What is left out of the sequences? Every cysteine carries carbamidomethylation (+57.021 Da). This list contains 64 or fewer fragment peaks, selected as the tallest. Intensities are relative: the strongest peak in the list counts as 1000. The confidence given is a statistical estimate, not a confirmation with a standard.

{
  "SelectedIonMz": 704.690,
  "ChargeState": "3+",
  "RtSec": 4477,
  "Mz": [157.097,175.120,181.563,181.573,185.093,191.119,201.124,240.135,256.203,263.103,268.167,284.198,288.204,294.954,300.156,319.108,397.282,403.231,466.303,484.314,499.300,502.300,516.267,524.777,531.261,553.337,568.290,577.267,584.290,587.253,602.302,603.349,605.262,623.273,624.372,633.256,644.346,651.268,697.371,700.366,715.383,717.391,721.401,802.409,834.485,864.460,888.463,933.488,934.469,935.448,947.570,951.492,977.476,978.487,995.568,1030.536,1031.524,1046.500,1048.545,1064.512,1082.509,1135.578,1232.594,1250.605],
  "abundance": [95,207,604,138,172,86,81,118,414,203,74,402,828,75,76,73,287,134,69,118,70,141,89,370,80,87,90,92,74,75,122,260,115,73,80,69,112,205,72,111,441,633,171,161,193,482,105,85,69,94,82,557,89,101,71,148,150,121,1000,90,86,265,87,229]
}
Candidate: K[Acetyl]LISCAFDSPSFNTVDLR (confidence 0.75) or [Acetyl]-KLISCAFDSPSFNTVDLR (confidence 0.20)
These differ only in where the modification sits.
Species: Saccharomyces cerevisiae
Labelled peaks (first sequence): 1048.545 is y9; 288.204 is y2; 717.391 is y6; 951.492 is y8; 864.460 is y7; 715.383 is b6; 256.203 is a2; 284.198 is b2; 524.777 is y9^2+; 397.282 is b3; 1135.578 is y10; 603.349 is y5; 1250.605 is y11; 175.120 is y1; 263.103 is internal FD; 185.093 is internal SP; 1031.524 is y9-NH3; 1030.536 is y9-H2O; 502.300 is y4; 403.231 is y3; 1046.500 is b9-H2O; 484.314 is b4; 644.346 is b5; 700.366 is y6-NH3; 978.487 is b8 isotope; 157.097 is internal SP-CO; 568.290 is y10^2+; 1064.512 is b9; 516.267 is y9-NH3^2+; 977.476 is b8; 1232.594 is y11-H2O; 933.488 is y8-H2O; 201.124 is internal IS; 319.108 is internal SCA; 697.371 is b6-H2O; 466.303 is b4-H2O; 934.469 is y8-NH3

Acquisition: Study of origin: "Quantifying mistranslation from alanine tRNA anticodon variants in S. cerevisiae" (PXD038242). The biological material was derived from Saccharomyces cerevisiae. Conditions of this sample: material: cells; medium: medium lacking leucine and uracil. Proteolysis was carried out with trypsin. Data were collected with HCD fragmentation on Orbitrap Eclipse.